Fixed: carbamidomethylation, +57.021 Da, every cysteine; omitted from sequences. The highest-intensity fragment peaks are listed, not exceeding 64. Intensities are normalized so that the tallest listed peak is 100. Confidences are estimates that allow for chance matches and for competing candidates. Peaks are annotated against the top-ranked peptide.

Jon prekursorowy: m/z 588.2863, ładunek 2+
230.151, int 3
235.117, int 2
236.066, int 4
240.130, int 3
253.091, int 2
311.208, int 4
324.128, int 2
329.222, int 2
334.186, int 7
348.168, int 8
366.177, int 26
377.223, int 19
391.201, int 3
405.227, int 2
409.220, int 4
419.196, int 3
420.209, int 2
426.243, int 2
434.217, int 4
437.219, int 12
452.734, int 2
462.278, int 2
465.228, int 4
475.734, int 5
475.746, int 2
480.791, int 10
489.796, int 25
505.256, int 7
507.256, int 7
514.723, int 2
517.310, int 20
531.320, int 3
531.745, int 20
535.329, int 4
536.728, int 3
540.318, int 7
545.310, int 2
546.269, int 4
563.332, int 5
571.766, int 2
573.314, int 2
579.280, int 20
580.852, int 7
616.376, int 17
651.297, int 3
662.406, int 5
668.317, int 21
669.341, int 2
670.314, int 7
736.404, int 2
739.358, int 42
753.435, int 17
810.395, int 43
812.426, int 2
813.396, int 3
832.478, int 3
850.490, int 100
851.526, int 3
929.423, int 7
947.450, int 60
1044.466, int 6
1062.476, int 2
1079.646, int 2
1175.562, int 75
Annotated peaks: 324.128: DHA internal | 348.168: b3-H2O | 366.177: b3 | 409.220: a4 | 419.196: b4-H2O | 434.217: y3 | 437.219: b4 | 505.256: y4 | 531.745: y9 2+ | 579.280: parent-H2O 2+ | 651.297: y5-NH3 | 668.317: y5 | 739.358: y6 | 810.395: y7 | 947.450: y8 | 1044.466: y9-H2O | 1062.476: y9 | 1175.562: parent
Match: IDHAAYACVR
Conf.: 99%
Share of listed intensity explained: 51%; Bond coverage: 7 of 9; Protein match: DNA polymerase I (polA, A0A0H3CCK5); Protein positions: 349-358; Taxon: Caulobacter vibrioides; Neutral mass: 1174.558 Da

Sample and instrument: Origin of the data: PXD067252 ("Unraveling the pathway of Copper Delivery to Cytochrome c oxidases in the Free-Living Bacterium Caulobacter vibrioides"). Sample organism: Caulobacter vibrioides NA1000. Sample conditions: strain: NA1000; material: whole cells. The protease used was trypsin. The spectra were recorded on timsTOF Pro.